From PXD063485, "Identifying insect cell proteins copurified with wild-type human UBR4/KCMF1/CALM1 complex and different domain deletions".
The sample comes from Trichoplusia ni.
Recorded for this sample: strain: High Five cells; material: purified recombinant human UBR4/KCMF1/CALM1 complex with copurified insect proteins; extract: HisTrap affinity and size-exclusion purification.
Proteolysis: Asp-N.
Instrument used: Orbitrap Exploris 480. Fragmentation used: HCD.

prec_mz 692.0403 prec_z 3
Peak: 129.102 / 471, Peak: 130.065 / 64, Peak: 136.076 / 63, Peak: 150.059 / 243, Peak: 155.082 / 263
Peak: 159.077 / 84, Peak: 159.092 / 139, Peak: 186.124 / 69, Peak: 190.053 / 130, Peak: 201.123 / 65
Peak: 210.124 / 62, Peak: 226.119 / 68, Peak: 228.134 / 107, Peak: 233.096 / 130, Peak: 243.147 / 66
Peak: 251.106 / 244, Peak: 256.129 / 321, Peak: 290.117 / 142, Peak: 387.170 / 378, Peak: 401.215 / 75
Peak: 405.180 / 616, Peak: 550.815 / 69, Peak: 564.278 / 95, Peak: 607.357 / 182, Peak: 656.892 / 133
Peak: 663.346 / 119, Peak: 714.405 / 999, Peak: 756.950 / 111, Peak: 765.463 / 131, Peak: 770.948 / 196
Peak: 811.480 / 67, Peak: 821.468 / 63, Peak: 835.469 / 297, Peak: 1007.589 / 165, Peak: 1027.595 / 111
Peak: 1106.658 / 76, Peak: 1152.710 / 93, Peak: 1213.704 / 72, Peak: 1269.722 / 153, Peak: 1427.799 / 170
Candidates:
1. ASGGKYVPRAILVDLEPGTM | near certain
Mods: none
Elemental formula: C92H152N24O28S
Explained intensity: 71%
Cleavages seen: 12 of 19
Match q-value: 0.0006
Observed mass: 2073.099 Da
Termini: one end was not made by the enzyme
Order not shown by the fragments: A1-S2, G3-K5, P8-I11, P17-G18
Assigned peaks:
Peak: 129.102 / 471 "unassigned", Peak: 130.065 / 64 "unassigned", Peak: 136.076 / 63 "Y immonium", Peak: 150.059 / 243 "y1", Peak: 155.082 / 263 "internal PG"
Peak: 159.077 / 84 "b2", Peak: 159.092 / 139 "unassigned", Peak: 186.124 / 69 "internal GK", Peak: 190.053 / 130 "unassigned", Peak: 201.123 / 65 "unassigned"
Peak: 210.124 / 62 "unassigned", Peak: 226.119 / 68 "unassigned", Peak: 228.134 / 107 "unassigned", Peak: 233.096 / 130 "y2-H2O", Peak: 243.147 / 66 "internal GGK"
Peak: 251.106 / 244 "y2", Peak: 256.129 / 321 "internal PGT", Peak: 290.117 / 142 "y3-H2O", Peak: 387.170 / 378 "y4-H2O", Peak: 401.215 / 75 "b5"
Peak: 405.180 / 616 "y4", Peak: 550.815 / 69 "b11(2+)", Peak: 564.278 / 95 "b6", Peak: 607.357 / 182 "b12(2+)", Peak: 656.892 / 133 "b13(2+)"
Peak: 663.346 / 119 "b7", Peak: 714.405 / 999 "b14(2+)", Peak: 756.950 / 111 "unassigned", Peak: 765.463 / 131 "unassigned", Peak: 770.948 / 196 "b15(2+)"
Peak: 811.480 / 67 "unassigned", Peak: 821.468 / 63 "unassigned", Peak: 835.469 / 297 "b16(2+)", Peak: 1007.589 / 165 "unassigned", Peak: 1027.595 / 111 "unassigned"
Peak: 1106.658 / 76 "unassigned", Peak: 1152.710 / 93 "unassigned", Peak: 1213.704 / 72 "b12", Peak: 1269.722 / 153 "unassigned", Peak: 1427.799 / 170 "b14"